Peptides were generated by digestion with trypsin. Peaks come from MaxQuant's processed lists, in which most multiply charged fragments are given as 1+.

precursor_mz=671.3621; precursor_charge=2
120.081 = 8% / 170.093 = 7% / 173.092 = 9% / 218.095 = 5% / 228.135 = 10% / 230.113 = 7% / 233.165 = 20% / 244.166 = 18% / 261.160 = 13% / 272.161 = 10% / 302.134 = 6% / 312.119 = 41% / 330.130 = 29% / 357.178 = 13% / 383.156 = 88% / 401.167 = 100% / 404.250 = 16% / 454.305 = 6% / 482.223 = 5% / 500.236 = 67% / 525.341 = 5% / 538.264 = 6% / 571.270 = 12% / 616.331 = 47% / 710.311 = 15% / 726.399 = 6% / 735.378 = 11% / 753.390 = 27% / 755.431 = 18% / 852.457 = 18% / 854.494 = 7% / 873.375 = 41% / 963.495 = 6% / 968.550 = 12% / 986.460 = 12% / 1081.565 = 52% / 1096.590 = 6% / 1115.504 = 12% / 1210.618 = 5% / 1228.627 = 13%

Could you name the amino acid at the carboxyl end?
K, that is, lysine.

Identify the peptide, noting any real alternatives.
1) IFTQVHPDLGSK, probability 0.99

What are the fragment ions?
1081.565	y10
616.331	y6
753.390	y7
233.165	a2
852.457	y8
404.250	y4
1228.627	y11
261.160	b2
735.378	y7-H2O
120.081	immonium F
726.399	b6
963.495	y9-NH3
1210.618	y11-H2O

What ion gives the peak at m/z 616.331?
What appears at m/z 616.331 is y6, namely the last 6 residues (PDLGSK), charge 1+.

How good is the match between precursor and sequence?
The calculated m/z equals 671.3617; accordingly, the error equals +0.6 ppm.